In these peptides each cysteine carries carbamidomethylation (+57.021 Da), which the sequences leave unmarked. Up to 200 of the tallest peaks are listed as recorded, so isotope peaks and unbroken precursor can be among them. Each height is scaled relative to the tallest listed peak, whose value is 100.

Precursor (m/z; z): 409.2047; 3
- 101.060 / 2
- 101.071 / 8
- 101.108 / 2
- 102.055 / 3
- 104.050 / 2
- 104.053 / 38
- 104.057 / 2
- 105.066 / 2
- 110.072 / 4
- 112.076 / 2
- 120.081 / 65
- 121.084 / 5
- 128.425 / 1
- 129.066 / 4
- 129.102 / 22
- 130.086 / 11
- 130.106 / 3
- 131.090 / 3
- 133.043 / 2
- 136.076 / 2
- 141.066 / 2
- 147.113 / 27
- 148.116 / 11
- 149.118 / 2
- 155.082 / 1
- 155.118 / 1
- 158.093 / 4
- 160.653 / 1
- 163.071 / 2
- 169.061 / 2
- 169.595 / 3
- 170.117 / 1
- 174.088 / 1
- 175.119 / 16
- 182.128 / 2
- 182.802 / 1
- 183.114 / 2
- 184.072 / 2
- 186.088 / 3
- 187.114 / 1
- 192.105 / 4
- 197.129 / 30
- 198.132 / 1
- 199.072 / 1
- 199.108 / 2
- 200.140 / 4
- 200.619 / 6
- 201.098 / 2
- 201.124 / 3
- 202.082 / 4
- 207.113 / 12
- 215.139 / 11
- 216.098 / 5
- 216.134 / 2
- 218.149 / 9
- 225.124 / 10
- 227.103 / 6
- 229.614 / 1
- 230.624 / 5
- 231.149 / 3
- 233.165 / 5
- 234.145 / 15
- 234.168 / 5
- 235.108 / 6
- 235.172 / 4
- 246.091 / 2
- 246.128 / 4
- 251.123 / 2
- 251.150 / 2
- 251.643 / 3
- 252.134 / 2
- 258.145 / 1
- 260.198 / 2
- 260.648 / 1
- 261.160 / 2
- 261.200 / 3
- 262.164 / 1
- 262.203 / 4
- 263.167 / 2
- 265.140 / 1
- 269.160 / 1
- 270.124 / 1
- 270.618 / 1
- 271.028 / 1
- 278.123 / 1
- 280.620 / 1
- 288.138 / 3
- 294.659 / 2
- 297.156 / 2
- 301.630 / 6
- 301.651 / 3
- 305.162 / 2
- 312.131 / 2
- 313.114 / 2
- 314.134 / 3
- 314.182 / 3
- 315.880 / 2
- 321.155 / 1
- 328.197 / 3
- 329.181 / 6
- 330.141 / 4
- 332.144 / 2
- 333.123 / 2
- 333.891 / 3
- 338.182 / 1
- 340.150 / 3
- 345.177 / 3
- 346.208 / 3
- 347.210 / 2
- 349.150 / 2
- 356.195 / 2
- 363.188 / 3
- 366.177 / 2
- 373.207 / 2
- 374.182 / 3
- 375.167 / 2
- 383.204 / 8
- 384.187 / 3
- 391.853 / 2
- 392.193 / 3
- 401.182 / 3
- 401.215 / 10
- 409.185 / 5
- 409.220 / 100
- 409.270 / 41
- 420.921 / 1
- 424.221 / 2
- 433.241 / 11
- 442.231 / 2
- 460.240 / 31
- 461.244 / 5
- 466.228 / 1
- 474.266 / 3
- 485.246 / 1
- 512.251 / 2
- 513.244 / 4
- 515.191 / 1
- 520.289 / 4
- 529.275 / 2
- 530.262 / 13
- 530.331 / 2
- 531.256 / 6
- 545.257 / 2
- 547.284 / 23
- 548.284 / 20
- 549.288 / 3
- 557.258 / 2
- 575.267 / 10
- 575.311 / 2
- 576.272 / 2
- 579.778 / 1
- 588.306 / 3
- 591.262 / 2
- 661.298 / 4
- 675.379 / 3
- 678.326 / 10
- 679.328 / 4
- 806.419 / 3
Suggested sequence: KANSFMNSQAK [99%]
Calculated monoisotopic mass: 1224.5921 Da; Precursor neutral mass: 1224.592 Da; Order not fixed by the main ion series: K1-A2
Fragment ions: 147.113 [y1] | 218.149 [y2] | 346.208 [y3] | 433.241 [y4] | 547.284 [y5] | 678.326 [y6] | 200.140 [b2] | 314.182 [b3] | 401.215 [b4] | 129.102 [y1-H2O] | 130.086 [y1-NH3] | 201.124 [y2-NH3] | 328.197 [y3-H2O] | 329.181 [y3-NH3] | 529.275 [y5-H2O] | 265.140 [y5-H2O^2] | 661.298 [y6-NH3] | 182.128 [b2-H2O] | 183.114 [b2-NH3] | 297.156 [b3-NH3] | 383.204 [b4-H2O] | 384.187 [b4-NH3] | 192.105 [b4-H2O^2] | 531.256 [b5-NH3] | 101.108 [a1] | 158.093 [int. AN-CO] | 174.088 [int. NS-CO] | 184.072 [int. NS-H2O] | 186.088 [int. AN] | 202.082 [int. NS] | 207.113 [int. SF-CO] | 216.098 [int. SQ] | 235.108 [int. SF] | 246.091 [int. MN] | 312.131 [int. NSQ-H2O] | 330.141 [int. NSQ] | 333.123 [int. MNS] | 349.150 [int. NSF] | 101.071 [imm(Q)] | 104.053 [imm(M)] | 120.081 [imm(F)] | 121.084 [imm(F) M+1] | 130.106 [y1-H2O M+1] | 131.090 [y1-NH3 M+1] | 679.328 [y6 M+1]

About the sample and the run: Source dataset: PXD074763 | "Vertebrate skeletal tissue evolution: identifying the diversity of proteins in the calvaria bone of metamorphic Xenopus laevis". The sample was obtained from Xenopus laevis. Experimental condition: material: calvaria bone (frontoparietal); time: stage NF60 (metamorphic tadpole). Digestion of the proteins employed trypsin. Fragmentation was carried out by HCD, with Q Exactive HF-X as the instrument.